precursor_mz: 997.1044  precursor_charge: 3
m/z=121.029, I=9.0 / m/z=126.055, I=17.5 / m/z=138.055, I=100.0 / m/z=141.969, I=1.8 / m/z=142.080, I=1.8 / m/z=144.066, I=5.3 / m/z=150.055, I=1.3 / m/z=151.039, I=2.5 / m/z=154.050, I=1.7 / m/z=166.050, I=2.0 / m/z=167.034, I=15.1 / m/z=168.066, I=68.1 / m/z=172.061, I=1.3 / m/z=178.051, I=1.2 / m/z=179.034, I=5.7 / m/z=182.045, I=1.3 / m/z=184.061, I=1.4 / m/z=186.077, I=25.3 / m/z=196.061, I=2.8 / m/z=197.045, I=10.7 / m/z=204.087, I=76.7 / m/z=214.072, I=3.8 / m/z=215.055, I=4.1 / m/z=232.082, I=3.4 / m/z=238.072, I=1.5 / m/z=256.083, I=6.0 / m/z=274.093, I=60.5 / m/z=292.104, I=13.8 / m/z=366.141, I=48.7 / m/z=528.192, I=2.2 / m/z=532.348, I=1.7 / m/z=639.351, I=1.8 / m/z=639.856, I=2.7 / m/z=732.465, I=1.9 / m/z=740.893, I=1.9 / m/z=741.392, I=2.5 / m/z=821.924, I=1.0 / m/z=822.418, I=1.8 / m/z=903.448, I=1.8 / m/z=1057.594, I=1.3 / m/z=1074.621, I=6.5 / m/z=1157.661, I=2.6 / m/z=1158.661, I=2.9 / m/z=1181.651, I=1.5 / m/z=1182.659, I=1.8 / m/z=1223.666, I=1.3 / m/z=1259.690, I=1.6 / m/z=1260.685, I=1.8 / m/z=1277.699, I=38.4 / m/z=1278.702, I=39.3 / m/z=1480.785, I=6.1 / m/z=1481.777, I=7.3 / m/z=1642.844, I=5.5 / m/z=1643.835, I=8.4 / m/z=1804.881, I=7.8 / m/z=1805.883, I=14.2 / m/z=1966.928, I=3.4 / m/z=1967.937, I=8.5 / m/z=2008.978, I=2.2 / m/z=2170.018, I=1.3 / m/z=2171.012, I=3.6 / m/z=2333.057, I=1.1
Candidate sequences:
1) LN[+1913.6770]DTVGVTKK as its M+1 isotope	0.90
Molecular formula: C119H202N18O69
Explained intensity: 82%
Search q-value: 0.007
Organism: Homo sapiens
Observed mass: 2988.291 Da (M+1 peak)
Stretches of unproven order: L1-D3, T4-V5, G6-K10
Peak annotations: HexNAc fragment (138.055); HexNAc (204.087); HexNAc-2H2O (168.066); NeuAc-H2O (274.093); HexHexNAc (366.141); Y1 iso1 (1278.702); Y1 (1277.699); HexNAc-H2O (186.077); Y4 iso1 (1805.883); NeuAc (292.104); Y5 iso1 (1967.937); Y3 iso1 (1643.835); Y4 (1804.881); Y2 iso1 (1481.777); Y0 (1074.621); Y2 (1480.785); Y3 (1642.844); HexNAc fragment (144.066); Y5 (1966.928); Y1++ iso1 (639.856); Y2++ iso1 (741.392); Hex2HexNAc (528.192); y7 (732.465); Y2++ (740.893); Y1++ (639.351); y5 (532.348); Y3++ (821.924)

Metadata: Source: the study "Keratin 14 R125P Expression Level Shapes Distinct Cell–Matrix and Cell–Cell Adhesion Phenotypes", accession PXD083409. Species of origin: Homo sapiens. Experimental condition: material: integrin adhesion complexes from keratinocytes; time: 72 h culture; extract: DTBP-crosslinked integrin adhesion complex isolation, in-gel trypsin digestion. Protease for the digest: trypsin. MS used: Q Exactive HF.